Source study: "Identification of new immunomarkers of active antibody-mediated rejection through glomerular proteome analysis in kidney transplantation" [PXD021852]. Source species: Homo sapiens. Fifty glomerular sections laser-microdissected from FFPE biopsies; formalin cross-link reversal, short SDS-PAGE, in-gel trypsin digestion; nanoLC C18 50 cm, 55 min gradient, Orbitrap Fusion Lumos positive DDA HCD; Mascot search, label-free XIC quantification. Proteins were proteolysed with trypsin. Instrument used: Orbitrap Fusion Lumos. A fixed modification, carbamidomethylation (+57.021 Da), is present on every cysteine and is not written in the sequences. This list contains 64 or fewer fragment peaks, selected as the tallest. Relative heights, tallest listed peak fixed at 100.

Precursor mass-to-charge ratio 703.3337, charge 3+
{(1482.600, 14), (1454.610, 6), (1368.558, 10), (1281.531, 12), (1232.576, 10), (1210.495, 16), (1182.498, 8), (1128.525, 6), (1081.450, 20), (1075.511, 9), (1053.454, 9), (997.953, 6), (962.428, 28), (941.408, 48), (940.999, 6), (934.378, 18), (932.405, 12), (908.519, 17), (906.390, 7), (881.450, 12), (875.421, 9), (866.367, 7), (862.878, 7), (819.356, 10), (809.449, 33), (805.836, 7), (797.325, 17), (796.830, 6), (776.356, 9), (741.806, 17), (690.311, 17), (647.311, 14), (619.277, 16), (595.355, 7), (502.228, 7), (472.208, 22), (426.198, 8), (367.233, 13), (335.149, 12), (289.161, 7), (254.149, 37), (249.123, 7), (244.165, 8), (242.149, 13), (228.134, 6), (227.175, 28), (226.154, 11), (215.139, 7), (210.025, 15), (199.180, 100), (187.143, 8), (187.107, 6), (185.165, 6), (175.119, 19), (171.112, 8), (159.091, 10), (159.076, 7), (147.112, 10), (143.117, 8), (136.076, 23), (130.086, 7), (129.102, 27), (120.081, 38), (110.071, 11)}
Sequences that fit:
- IIGTLQNSAEFS[+27.9949]EAFHCR | 85%
Modifications: formylation on S12; Monoisotopic mass: 2106.9793 Da; Precursor error: -0.0 ppm; Share of listed intensity explained: 61%; Source protein: Neprilysin (MME, P08473); Taxon: Homo sapiens
Explained peaks:
{(1482.600, 14) (y12), (1454.610, 6) (?), (1368.558, 10) (y11), (1281.531, 12) (y10), (1232.576, 10) (?), (1210.495, 16) (y9), (1182.498, 8) (?), (1128.525, 6) (?), (1081.450, 20) (y8), (1075.511, 9) (?), (1053.454, 9) (?), (997.953, 6) (y17 2+), (962.428, 28) (?), (941.408, 48) (y16 2+), (940.999, 6) (?), (934.378, 18) (y7), (932.405, 12) (y16-H2O 2+), (908.519, 17) (?), (906.390, 7) (?), (881.450, 12) (?), (875.421, 9) (?), (866.367, 7) (?), (862.878, 7) (?), (819.356, 10) (y6), (809.449, 33) (b8-H2O), (805.836, 7) (y13 2+), (797.325, 17) (y13-NH3 2+), (796.830, 6) (y13-H2O 2+), (776.356, 9) (?), (741.806, 17) (y12 2+), (690.311, 17) (y5), (647.311, 14) (?), (619.277, 16) (y4), (595.355, 7) (?), (502.228, 7) (?), (472.208, 22) (y3), (426.198, 8) (?), (367.233, 13) (b4-H2O), (335.149, 12) (y2), (289.161, 7) (?), (254.149, 37) (?), (249.123, 7) (?), (244.165, 8) (?), (242.149, 13) (internal LQ), (228.134, 6) (?), (227.175, 28) (b2), (226.154, 11) (?), (215.139, 7) (internal TL), (210.025, 15) (?), (199.180, 100) (a2), (187.143, 8) (internal TL-CO), (187.107, 6) (?), (185.165, 6) (?), (175.119, 19) (y1), (171.112, 8) (internal IG), (159.091, 10) (?), (159.076, 7) (internal GT), (147.112, 10) (?), (143.117, 8) (internal IG-CO), (136.076, 23) (?), (130.086, 7) (?), (129.102, 27) (?), (120.081, 38) (imm. F), (110.071, 11) (imm. H)}